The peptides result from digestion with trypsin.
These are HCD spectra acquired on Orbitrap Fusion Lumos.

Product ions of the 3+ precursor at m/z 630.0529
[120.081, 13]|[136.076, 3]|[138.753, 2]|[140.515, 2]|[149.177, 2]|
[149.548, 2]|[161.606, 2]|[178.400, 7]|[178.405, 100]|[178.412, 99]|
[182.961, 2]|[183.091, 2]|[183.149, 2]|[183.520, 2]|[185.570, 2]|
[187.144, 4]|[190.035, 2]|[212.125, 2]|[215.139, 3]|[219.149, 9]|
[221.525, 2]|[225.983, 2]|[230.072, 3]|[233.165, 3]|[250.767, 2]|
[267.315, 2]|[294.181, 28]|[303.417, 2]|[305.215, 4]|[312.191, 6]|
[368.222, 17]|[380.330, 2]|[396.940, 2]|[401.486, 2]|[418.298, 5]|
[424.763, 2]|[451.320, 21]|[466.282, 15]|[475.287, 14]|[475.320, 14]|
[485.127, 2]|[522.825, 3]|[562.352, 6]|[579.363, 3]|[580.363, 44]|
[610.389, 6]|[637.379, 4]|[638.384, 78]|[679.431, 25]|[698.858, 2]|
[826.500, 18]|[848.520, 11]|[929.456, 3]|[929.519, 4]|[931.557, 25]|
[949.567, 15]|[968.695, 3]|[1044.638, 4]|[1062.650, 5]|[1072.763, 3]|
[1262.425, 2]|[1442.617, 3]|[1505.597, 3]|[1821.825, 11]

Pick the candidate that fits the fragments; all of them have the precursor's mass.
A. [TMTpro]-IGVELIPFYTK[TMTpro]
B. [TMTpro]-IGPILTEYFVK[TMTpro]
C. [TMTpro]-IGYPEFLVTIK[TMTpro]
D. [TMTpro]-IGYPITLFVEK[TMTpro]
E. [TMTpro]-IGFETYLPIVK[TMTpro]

D = [TMTpro]-IGYPITLFVEK[TMTpro]. Matched b and y ions stand at 3 for A, 3 for B, 4 for C, 10 for D and 3 for E.

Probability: 99%
Peaks accounted for: y1 (451.320) | y2 (580.363) | y3 (679.431) | y4 (826.500) | b1 (418.298) | b2 (475.320) | b3 (638.384) | b5 (848.520) | b6 (949.567) | b7 (1062.650) | y2-H2O (562.352) | b6-H2O (931.557) | b7-H2O (1044.638) | a3 (610.389) | internal IT-CO (187.144) | internal IT (215.139) | internal PIT-H2O (294.181) | internal PIT (312.191) | immonium F (120.081) | immonium Y (136.076) | whole tag (305.215)